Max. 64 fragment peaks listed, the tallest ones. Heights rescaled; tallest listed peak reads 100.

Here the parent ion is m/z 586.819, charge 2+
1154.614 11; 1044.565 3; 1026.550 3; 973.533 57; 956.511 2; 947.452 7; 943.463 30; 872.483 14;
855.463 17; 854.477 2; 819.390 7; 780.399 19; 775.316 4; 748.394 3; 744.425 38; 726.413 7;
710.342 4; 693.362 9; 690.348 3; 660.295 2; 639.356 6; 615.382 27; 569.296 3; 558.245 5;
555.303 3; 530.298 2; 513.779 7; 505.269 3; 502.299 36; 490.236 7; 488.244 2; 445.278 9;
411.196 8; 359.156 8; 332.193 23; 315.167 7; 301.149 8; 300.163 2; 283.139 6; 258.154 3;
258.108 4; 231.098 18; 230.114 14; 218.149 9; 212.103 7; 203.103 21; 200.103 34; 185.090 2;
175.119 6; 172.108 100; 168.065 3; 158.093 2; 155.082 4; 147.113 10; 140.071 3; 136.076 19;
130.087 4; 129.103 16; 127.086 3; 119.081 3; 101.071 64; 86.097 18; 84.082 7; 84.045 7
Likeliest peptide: (cam)-AATQELGLNAK, 0.85; alternatively none of these, 0.15
Modified residues: carbamidomethylation on the N-terminus; Calculated monoisotopic mass: 1171.6197 Da; Share of listed intensity explained: 73%; Bond coverage: 10 of 10; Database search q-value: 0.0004; Neutral mass: 1171.623 Da
Annotated peaks: imm. E-H2O 84.045 | imm. K-NH3 84.082 | imm. L/I 86.097 | a1 101.071 | y1-H2O 129.103 | y1-NH3 130.087 | y1 147.113 | a2 172.108 | b2 200.103 | int TQ-H2O 212.103 | y2 218.149 | int TQ 230.114 | int QE 258.108 | b3-H2O 283.139 | b3 301.149 | y3-NH3 315.167 | y3 332.193 | int TQE 359.156 | b4-H2O 411.196 | y4 445.278 | y5 502.299 | y10-H2O++ 513.779 | b5 558.245 | y6 615.382 | b7-H2O 710.342 | y7-H2O 726.413 | y7 744.425 | y8-H2O 854.477 | y8-NH3 855.463 | y8 872.483 | y9-NH3 956.511 | y9 973.533 | y10-H2O 1026.550 | y10 1044.565

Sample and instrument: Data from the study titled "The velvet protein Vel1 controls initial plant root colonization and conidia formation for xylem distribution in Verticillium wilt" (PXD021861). The analysed material came from Verticillium dahliae JR2. The sample: strain: JR2; material: mycelium; medium: potato dextrose medium; time: 72 h growth; extract: GFP-Trap affinity pull-down. Proteins were digested with trypsin. Spectra from Q Exactive HF. Fragments with a clear isotope pattern were recalculated as singly charged ions.